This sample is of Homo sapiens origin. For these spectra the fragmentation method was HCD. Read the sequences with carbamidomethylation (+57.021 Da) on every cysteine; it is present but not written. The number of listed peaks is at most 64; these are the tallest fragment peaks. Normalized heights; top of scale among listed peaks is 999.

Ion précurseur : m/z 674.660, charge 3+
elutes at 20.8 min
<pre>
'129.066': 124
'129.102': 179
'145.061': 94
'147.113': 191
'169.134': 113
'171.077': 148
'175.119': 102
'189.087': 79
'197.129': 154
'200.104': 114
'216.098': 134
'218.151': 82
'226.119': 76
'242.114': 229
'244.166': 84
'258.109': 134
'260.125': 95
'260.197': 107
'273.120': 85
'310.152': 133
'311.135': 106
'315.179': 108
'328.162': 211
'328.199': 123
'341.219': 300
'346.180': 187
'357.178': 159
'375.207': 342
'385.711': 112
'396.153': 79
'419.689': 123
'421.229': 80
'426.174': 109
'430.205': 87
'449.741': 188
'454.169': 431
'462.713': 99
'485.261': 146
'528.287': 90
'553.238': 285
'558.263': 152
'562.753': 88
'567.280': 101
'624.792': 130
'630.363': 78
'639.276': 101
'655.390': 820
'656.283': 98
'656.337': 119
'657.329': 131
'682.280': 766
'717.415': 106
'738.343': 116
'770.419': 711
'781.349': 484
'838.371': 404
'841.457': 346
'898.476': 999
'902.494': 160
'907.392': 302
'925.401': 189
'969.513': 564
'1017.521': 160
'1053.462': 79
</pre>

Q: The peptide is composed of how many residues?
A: Its length is 20 residues.

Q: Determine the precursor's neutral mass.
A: Computed: 2020.958 Da. Method: (m/z − 1.00728) × 3.

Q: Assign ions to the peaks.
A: 147.113 [y1] | 244.166 [y2] | 341.219 [y3] | 655.390 [y6] | 328.199 [y6^2] | 770.419 [y7] | 385.711 [y7^2] | 841.457 [y8] | 421.229 [y8^2] | 898.476 [y9] | 449.741 [y9^2] | 969.513 [y10] | 485.261 [y10^2] | 454.169 [b4] | 553.238 [b5] | 682.280 [b6] | 781.349 [b7] | 838.371 [b8] | 419.689 [b8^2] | 925.401 [b9] | 1053.462 [b10] | 562.753 [b11^2] | 129.102 [y1-H2O] | 907.392 [b9-H2O] | 426.174 [a4] | 129.066 [internal AG] | 145.061 [internal GS] | 200.104 [internal QA] | 216.098 [internal SQ] | 273.120 [internal GSQ] | 315.179 [internal GTR] | 328.162 [internal QAGA] | 430.205 [internal DGTR]

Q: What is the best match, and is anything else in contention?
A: (+43.01)-GTDHVEVGSQAGADGTRPPK (confidence 0.99)

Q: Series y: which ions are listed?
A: y1, y2, y3, y6, y7, y8, y9 and y10.